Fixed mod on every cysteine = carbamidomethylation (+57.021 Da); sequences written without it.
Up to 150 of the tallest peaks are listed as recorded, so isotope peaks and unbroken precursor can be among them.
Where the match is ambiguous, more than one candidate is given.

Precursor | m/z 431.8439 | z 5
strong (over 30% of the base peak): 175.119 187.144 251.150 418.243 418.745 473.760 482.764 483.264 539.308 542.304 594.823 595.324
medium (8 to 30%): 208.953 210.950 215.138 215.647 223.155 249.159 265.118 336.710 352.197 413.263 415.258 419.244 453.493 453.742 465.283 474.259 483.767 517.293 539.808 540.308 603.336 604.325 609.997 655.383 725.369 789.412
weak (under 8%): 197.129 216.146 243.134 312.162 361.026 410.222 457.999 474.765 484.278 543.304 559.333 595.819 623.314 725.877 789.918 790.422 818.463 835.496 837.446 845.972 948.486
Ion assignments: y1 (175.119) | a2 (187.144) | b2-H2O (197.129) | b2 (215.138) | y3++ (215.647) | int. LH-CO (223.155) | int. LE (243.134) | int. LH (251.150) | y5++ (336.710) | int. TLH (352.197) | y3-NH3 (413.263) | y6++ (418.243) | y6++ iso1 (418.745) | y6++ iso2 (419.244) | b4 (465.283) | y7-H2O++ (473.760) | y7-H2O++ iso1 (474.259) | y7-H2O++ iso2 (474.765) | y7++ (482.764) | y7++ iso1 (483.264) | y7++ iso2 (483.767) | y8++ (539.308) | y8++ iso1 (539.808) | y8++ iso2 (540.308) | y4-NH3 (542.304) | y4-NH3 iso1 (543.304) | y4 (559.333) | y9-NH3++ (594.823) | y9-NH3++ iso1 (595.324) | y9++ (603.336) | y14+++ (609.997) | y5-NH3 (655.383) | y11++ (725.369) | y11++ iso1 (725.877) | y12++ (789.412) | y12++ iso1 (789.918) | y12++ iso2 (790.422) | b7-NH3 (818.463) | b7 (835.496) | y13-NH3++ (837.446) | y13++ (845.972)
Leading candidate: ITLHLKEDQLEYLEVRR (0.99)
PTMs: none | Elemental formula: C96H159N27O29 | Matched intensity: 88% | Backbone bonds with an ion: 14 of 16 | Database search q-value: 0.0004 | Protein match: Heat shock protein 83-1 (LMXM_32_0312, E9B3L2) | Residues: 171-187 | Measured neutral mass: 2154.183 Da | Residues whose order the peaks leave open: I1-T2, V15-R16

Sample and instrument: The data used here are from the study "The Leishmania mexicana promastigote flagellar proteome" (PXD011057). The material is from Leishmania mexicana MHOM/GT/2001/U1103. Sample conditions: run type: fraction series; time: promastigote stage; material: deflagellated cell bodies; extract: detergent-soluble (1% octylglucoside supernatant); fraction: gel slice 3. Digestion protease: trypsin. Run on Q Exactive.